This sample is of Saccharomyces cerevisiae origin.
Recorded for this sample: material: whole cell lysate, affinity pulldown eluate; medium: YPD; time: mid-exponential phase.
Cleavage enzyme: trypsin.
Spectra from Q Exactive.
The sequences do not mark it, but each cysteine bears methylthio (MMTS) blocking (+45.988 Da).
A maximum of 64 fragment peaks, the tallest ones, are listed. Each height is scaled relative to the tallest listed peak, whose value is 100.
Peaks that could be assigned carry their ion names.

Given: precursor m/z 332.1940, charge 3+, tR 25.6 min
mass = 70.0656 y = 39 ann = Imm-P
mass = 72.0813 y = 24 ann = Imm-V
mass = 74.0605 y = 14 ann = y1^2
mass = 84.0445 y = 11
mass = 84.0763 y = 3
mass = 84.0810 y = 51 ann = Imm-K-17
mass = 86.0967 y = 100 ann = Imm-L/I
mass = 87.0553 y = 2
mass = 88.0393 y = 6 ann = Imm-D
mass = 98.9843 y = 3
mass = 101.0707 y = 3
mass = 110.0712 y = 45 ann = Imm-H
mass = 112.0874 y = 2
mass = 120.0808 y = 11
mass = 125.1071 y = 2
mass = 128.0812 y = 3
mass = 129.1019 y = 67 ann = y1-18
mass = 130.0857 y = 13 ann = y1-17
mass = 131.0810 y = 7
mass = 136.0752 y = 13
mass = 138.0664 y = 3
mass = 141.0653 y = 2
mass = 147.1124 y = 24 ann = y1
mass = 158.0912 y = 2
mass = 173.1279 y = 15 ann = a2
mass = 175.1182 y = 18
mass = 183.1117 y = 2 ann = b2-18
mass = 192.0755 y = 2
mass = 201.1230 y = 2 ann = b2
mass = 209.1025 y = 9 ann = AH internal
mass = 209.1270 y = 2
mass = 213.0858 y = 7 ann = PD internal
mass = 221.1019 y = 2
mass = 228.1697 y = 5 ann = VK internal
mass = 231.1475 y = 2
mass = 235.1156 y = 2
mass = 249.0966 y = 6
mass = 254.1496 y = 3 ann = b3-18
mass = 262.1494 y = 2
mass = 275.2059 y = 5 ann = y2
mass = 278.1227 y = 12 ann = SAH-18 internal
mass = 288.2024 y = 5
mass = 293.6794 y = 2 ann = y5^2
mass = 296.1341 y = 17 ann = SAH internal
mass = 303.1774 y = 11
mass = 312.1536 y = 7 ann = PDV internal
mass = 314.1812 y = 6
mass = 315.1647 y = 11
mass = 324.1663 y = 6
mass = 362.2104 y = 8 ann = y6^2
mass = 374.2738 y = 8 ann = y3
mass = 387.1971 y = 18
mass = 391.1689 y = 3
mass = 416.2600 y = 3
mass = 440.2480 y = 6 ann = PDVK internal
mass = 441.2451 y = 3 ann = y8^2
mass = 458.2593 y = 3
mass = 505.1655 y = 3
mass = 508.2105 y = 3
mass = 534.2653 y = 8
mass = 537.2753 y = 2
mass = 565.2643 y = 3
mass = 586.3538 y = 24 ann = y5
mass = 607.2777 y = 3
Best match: LSAHPDVKK
Estimated confidence: 99%
Mods: none
Precursor error: -0.6 ppm